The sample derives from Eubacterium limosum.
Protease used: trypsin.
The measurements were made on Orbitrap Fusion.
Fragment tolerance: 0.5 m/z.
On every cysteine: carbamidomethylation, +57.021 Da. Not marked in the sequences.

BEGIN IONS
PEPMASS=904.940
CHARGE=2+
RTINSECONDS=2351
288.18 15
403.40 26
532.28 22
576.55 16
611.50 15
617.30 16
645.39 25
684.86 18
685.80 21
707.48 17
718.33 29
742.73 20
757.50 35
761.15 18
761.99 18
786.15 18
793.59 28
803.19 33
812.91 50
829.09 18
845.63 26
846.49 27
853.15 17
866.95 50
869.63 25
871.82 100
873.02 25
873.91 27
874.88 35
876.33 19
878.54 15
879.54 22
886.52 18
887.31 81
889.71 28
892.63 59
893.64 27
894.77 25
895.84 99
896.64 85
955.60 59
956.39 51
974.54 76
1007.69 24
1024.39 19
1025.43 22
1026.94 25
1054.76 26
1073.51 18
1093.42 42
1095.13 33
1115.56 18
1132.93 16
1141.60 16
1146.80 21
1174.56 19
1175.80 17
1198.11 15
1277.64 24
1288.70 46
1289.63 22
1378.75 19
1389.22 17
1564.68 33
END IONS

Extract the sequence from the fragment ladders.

Precursor: m/z 904.940; charge: 2+; neutral mass: 1807.865 Da.

y ions, from the C-terminus, starting at water plus a proton (19.018):
y2 288.18: +269.16 = a gap (could be L/I + R, in either order)
y3 403.40: +115.22 = D
y4 532.28: +128.88 = E
y5 645.39: +113.11 = L/I
y7 845.63: +200.24 = a gap (could be A + E, or L/I + S, or T + V, in either order)
y8 974.54: +128.91 = E
y9 1073.51: +98.97 = V
y10 1174.56: +101.05 = T
y11 1288.70: +114.14 = N
y13 1564.68: +275.98 = a gap (could be E + F, or E + M(+15.99), or L/I + Y, in either order)
Spacing between the final y ion and MH+: 244.19 = a gap (could be D + E, or F + P, or L/I + M, or M(+15.99) + P, in either order)

In the b series, reading runs from the N-terminus and begins at a proton (1.007):
b? 1093.42: +1092.41 = a gap of unknown composition
b? 1277.64: +184.22 = a gap (could be A + L/I, or P + S, in either order)

From b 1093.42, y 845.63 and the neutral mass: 129.17 = E
From b 1093.42, y 645.39 and the neutral mass: 71.07 = A

These singly charged ions give only part of the sequence: [244.19 Da][275.98 Da]NTVEEALED[269.16 Da]. Read L as L or I.

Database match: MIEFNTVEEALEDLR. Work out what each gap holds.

244.19 = MI (calculated 244.125)
275.98 = EF (calculated 276.111)
269.16 = LR (calculated 269.185)
Whole peptide: calculated 1807.866 Da, measured 1807.865.

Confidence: very high
Ions assigned: 895.84 p-H2O^2+, 974.54 y8, 1288.70 y11, 1093.42 b9, 1564.68 y13, 718.33 b6-H2O, 403.40 y3, 845.63 y7, 645.39 y5, 1277.64 b11, 532.28 y4, 1289.63 y11 isotope, 1378.75 a12, 1174.56 y10, 1073.51 y9, 617.30 b5-H2O, 288.18 y2